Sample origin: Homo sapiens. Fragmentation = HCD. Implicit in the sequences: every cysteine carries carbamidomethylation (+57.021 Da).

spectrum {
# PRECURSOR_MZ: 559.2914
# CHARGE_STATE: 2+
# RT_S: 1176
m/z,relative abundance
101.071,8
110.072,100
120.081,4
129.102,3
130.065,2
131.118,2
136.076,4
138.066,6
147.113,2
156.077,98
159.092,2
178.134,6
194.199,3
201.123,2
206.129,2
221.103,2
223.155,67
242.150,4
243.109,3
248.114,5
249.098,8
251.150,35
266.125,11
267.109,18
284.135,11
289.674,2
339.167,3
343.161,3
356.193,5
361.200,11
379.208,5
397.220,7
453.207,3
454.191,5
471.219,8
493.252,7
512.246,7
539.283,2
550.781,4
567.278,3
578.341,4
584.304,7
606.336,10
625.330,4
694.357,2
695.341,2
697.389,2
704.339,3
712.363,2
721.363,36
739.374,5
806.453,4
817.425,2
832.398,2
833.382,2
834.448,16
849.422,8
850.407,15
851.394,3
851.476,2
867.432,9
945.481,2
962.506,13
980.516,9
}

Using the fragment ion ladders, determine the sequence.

For precursor m/z 559.2914 and charge 2+: neutral mass 1116.568 Da.

y ions, from the C-terminus, starting at water plus a proton (19.018):
y1 156.077: +137.059 = H
y2 284.135: +128.058 = Q
y3 397.220: +113.085 = L/I
y4 512.246: +115.026 = D
y5 625.330: +113.084 = L/I
y6 739.374: +114.044 = N
y7 867.432: +128.058 = Q
y8 980.516: +113.084 = L/I
Intact peptide (MH+) less the final y ion: 137.06 = H

In the b series, reading runs from the N-terminus and begins at a proton (1.007):
b2 251.150: +250.143 = perhaps H + L/I (order unknown)
b3 379.208: +128.058 = Q
b4 493.252: +114.044 = N
b5 606.336: +113.084 = L/I
b6 721.363: +115.027 = D
b7 834.448: +113.085 = L/I
b8 962.506: +128.058 = Q
Mass difference, last b ion to MH+ minus H2O: 137.06 = H

The spectrum matches HIQNIDIQH, whose calculated mass is 1116.568 Da. These steps cannot tell L from I.

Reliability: near certain, 99%
Peak annotations: 110.072 imm. H | 156.077 y1 | 223.155 a2 | 721.363 b6 | 251.150 b2 | 267.109 y2-NH3 | 834.448 b7 | 850.407 y7-NH3 | 962.506 b8 | 361.200 b3-H2O | 266.125 y2-H2O | 284.135 y2 | 606.336 b5 | 980.516 y8 | 867.432 y7 | 471.219 internal QNID | 101.071 imm. Q | 849.422 y7-H2O | 512.246 y4 | 493.252 b4 | 397.220 y3 | 138.066 y1-H2O | 248.114 y4-NH3++ | 379.208 b3 | 739.374 y6 | 356.193 internal IQN | 806.453 a7 | 550.781 precursor-NH3++ | 242.150 internal IQ | 578.341 a5 | 625.330 y5 | 343.161 internal NID | 243.109 internal QN | 704.339 b6-NH3 | 817.425 b7-NH3 | 945.481 b8-NH3